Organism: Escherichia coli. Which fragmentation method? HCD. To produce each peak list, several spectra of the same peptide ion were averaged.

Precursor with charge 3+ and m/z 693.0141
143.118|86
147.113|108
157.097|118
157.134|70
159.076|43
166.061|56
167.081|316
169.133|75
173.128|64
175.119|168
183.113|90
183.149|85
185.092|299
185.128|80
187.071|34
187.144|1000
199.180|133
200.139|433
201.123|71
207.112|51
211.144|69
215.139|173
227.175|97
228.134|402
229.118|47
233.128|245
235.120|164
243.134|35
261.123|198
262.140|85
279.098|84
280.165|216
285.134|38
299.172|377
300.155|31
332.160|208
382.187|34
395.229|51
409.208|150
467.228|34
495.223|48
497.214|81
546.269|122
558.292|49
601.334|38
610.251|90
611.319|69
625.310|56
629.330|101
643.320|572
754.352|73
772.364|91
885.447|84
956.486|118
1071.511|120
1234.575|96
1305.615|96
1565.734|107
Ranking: {"TLPSLPYAYDALEPHFDK": "99%"}
Mods: none | Chemical formula: C98H141N21O29 | Monoisotopic mass: 2076.0204 Da | Explained intensity: 46% | Bond coverage: 13 of 17 | Source protein: Superoxide dismutase [Mn] (sodA, P00448) | Species: Escherichia coli | Order not fixed by the main ion series: T1-L2, P3-L5, P6-Y7
Peaks accounted for: 147.113: y1, 262.140: y2, 409.208: y3, 546.269: y4, 643.320: y5, 772.364: y6, 885.447: y7, 956.486: y8, 1071.511: y9, 1234.575: y10, 1305.615: y11, 1565.734: y13, 215.139: b2, 625.310: y5-H2O, 754.352: y6-H2O, 187.144: a2, 300.155: int(DAL), 332.160: int(PYA), 382.187: int(PHF), 395.229: int(PSLP), 495.223: int(PYAY), 497.214: int(PHFD), 558.292: int(PSLPY), 610.251: int(PYAYD), 629.330: int(PSLPYA)